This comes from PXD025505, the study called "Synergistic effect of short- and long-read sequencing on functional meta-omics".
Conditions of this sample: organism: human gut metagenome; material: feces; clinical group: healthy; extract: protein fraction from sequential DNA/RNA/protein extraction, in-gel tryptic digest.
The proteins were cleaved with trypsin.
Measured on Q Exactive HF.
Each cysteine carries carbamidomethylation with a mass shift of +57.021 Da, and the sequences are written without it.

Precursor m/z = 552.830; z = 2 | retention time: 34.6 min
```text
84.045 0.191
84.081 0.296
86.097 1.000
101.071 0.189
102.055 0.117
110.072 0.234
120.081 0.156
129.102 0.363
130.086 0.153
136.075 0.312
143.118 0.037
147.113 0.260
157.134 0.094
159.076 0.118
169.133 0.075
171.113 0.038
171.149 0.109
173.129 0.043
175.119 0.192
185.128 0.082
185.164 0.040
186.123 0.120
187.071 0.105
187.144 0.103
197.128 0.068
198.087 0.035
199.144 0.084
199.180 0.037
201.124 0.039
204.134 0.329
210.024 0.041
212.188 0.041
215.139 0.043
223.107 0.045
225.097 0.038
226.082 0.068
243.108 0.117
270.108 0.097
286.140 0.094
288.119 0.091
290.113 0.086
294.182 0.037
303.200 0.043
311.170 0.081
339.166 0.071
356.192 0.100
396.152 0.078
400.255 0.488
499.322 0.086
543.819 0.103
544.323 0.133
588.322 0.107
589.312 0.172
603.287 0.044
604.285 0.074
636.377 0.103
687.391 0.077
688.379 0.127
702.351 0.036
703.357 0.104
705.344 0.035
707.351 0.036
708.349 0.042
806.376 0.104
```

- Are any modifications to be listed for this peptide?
  None to report.

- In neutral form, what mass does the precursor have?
  1103.645 Da, calculated as (m/z − 1.00728) × 2.

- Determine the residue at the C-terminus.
  That is lysine (K).

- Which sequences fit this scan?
    QNIIHVPVGK (prob. 99%)

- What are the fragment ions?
  147.113 = y1 | 204.134 = y2 | 303.200 = y3 | 400.255 = y4 | 499.322 = y5 | 636.377 = y6 | 243.108 = b2 | 356.192 = b3 | 129.102 = y1-H2O | 130.086 = y1-NH3 | 186.123 = y2-H2O | 225.097 = b2-H2O | 226.082 = b2-NH3 | 339.166 = b3-NH3 | 588.322 = b5-H2O | 589.312 = b5-NH3 | 687.391 = b6-H2O | 688.379 = b6-NH3 | 101.071 = a1 | 543.819 = precursor-H2O^2 | 169.133 = internal-VP-CO | 197.128 = internal-VP | 84.045 = Imm-Q-NH3 | 84.081 = Imm-K-NH3 | 86.097 = Imm-L/I | 110.072 = Imm-H | 544.323 = precursor-H2O^2 M+1

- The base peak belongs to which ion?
  The signal at m/z 86.097 corresponds to Imm-L/I, namely the immonium ion of leucine or isoleucine.